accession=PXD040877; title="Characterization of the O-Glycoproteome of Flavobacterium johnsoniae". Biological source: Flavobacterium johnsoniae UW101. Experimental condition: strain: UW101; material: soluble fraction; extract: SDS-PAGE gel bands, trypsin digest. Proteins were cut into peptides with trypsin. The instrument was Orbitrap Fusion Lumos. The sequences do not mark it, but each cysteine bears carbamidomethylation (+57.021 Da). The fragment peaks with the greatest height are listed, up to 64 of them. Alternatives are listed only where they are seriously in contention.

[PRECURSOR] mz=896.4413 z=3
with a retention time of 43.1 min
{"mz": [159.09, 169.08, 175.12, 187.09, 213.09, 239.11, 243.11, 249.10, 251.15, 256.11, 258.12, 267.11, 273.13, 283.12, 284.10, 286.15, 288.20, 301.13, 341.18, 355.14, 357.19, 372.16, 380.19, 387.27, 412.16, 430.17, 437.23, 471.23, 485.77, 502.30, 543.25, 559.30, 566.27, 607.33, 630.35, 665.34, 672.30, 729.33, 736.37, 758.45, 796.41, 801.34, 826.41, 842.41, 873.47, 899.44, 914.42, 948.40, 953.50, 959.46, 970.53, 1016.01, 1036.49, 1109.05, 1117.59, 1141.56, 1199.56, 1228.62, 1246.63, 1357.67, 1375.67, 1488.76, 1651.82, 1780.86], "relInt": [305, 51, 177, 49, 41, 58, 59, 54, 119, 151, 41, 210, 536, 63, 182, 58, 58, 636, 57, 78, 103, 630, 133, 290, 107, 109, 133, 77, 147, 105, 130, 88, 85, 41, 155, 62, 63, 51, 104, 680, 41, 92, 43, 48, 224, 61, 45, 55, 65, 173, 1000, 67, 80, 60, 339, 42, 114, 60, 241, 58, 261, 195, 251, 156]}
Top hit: NWAVWLHEYLEEFPDKQDVLR
Posterior probability: 99%
Chemical formula: C126H179N31O35 | Theoretical neutral mass: 2686.3180 Da | Bond coverage: 19 of 20 | Source protein: Methionine--tRNA ligase (metG, A5FLM7) | Residues: 342-362 | Neutral mass: 2686.302 Da | Stretches of unproven order: N1-W2
Matched peaks: imm. W (159.09); y1 (175.12); int(PD) (213.09); int(HE-CO) (239.11); int(HE-H2O) (249.10); int(LH) (251.15); int(WA) (258.12); int(HE) (267.11); a2 (273.13); b2-H2O (283.12); b2-NH3 (284.10); int(VW) (286.15); y2 (288.20); b2 (301.13); int(PDK) (341.18); b3-NH3 (355.14); int(WAV) (357.19); b3 (372.16); int(LHE) (380.19); y3 (387.27); int(HEY-H2O) (412.16); int(HEY) (430.17); int(WLH) (437.23); b4 (471.23); y8(2+) (485.77); y4 (502.30); int(LHEY) (543.25); y9(2+) (559.30); int(WLHE) (566.27); y5 (630.35); y12-NH3(2+) (736.37); y6 (758.45); y13(2+) (826.41); y7 (873.47); y8-NH3 (953.50); y15(2+) (959.46); y8 (970.53); y16(2+) (1016.01); b8 (1036.49); y17(2+) (1109.05); y9 (1117.59); b9 (1199.56); y10-H2O (1228.62); y10 (1246.63); y11-H2O (1357.67); y11 (1375.67); y12 (1488.76); y13 (1651.82); y14 (1780.86)